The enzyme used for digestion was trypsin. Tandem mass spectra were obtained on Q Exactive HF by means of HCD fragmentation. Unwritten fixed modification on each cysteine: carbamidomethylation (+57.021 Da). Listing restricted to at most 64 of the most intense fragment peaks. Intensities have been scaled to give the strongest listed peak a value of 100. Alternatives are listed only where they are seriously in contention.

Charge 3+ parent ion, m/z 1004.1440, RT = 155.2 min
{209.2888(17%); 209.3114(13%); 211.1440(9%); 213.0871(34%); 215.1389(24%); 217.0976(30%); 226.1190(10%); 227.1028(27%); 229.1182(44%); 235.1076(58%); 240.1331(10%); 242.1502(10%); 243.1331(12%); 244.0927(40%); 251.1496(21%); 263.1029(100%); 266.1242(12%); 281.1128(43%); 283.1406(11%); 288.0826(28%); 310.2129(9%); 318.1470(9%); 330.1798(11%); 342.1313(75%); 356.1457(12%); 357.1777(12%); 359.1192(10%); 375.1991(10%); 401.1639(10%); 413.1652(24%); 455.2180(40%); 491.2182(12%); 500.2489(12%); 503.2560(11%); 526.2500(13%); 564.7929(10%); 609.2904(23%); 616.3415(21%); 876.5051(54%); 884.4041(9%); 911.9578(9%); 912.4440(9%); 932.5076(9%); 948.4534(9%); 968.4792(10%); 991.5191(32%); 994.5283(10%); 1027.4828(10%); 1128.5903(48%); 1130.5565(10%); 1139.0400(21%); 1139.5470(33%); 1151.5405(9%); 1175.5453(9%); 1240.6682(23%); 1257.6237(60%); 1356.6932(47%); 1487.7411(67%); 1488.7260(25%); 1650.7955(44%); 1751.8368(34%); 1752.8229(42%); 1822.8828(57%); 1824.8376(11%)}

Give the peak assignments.
375.1991 → y3
503.2560 → y4
616.3415 → y5
876.5051 → y7
991.5191 → y8
1128.5903 → y9
564.7929 → y9++
1257.6237 → y10
1356.6932 → y11
1487.7411 → y12
1650.7955 → y13
1751.8368 → y14
1822.8828 → y15
911.9578 → y15++
968.4792 → y16++
1139.0400 → y19++
263.1029 → b2
491.2182 → b4
235.1076 → a2
213.0871 → int. PD
215.1389 → int. EI-CO
229.1182 → int. DL
242.1502 → int. LQ
243.1331 → int. EI
244.0927 → int. GDA
288.0826 → int. DGD
342.1313 → int. PDE
359.1192 → int. DGDA
401.1639 → int. DLDG
413.1652 → int. APDE
526.2500 → int. PDEIA
1139.5470 → y19++ isotope

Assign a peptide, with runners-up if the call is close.
* FDLDGDAPDEIATYMVEHDFILQAER | 99%

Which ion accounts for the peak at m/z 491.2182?
m/z 491.2182, ion b4, the first 4 residues (FDLD), charge 1+.

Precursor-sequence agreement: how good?
The calculated m/z equals 1004.1307; accordingly, the error equals +13.3 ppm.